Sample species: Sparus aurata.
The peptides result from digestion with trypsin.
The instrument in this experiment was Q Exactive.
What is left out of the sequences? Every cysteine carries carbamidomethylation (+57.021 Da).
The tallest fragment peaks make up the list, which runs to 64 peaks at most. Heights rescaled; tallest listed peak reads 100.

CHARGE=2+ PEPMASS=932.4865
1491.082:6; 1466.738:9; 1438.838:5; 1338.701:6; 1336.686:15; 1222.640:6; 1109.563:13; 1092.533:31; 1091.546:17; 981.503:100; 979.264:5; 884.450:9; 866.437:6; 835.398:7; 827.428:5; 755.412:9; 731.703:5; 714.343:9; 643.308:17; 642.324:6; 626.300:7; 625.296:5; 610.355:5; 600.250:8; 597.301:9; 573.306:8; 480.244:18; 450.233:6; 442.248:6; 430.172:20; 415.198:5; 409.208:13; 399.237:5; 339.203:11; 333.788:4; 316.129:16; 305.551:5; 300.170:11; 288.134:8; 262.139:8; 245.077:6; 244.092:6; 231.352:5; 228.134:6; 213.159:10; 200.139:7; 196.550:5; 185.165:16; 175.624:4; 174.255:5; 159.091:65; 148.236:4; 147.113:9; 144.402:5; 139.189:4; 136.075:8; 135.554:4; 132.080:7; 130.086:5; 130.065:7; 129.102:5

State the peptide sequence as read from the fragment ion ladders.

The precursor ion at m/z 932.4865 carries charge 2+, so its neutral mass is 1862.958 Da.

For the y series, read from the C-terminus and start from water plus a proton (19.018):
y1 147.113: +128.095 = K
y2 262.139: +115.026 = D
y3 409.208: +147.069 = F
y4 480.244: +71.036 = A
y5 643.308: +163.064 = Y
y6 714.343: +71.035 = A
y7 827.428: +113.085 = L/I
y8 884.450: +57.022 = G
y9 981.503: +97.053 = P
y10 1109.563: +128.060 = Q
y11 1222.640: +113.077 = L/I
y12 1336.686: +114.046 = N
Final y -> MH+: 527.28 = unidentified residues

The b series goes from the N-terminus, and its starting value is a proton (1.007):
b2 213.159: +212.152 = a gap that may be L/I + V (this step gives no order)
b3 399.237: +186.078 = W
b5 642.324: +243.087 = a gap that may be D + Q, or E + N, or G + W (this step gives no order)
b6 755.412: +113.088 = L/I

Given the precursor mass, the b ion at 399.237 and the y ion at 1336.686 break bonds that are 129.05 apart: E

Together the steps give [212.152 Da]WENLQPGLAYAFDK, with each open stretch written as its mass. I and L are not distinguished.

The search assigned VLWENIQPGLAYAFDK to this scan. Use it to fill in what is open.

VL weighs 212.152, for the gap of 212.152.
The peptide's calculated mass is 1862.957 Da.

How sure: confident, 99%
Fragment assignments: 129.102 y1-18, 130.086 y1-17, 136.075 Y immonium, 147.113 y1, 159.091 W immonium, 185.165 a2, 200.139 internal NI-28, 213.159 b2, 228.134 internal NI, 244.092 internal EN, 262.139 y2, 288.134 internal WE-28, 300.170 internal LW, 316.129 internal WE, 339.203 internal IQP, 399.237 b3, 409.208 y3, 430.172 internal WEN, 480.244 y4, 573.306 internal PGLAYA, 625.296 b5-17, 642.324 b5, 643.308 y5, 714.343 y6, 755.412 b6, 827.428 y7, 866.437 b7-17, 884.450 y8, 981.503 y9, 1091.546 y10-18, 1092.533 y10-17, 1109.563 y10, 1222.640 y11, 1336.686 y12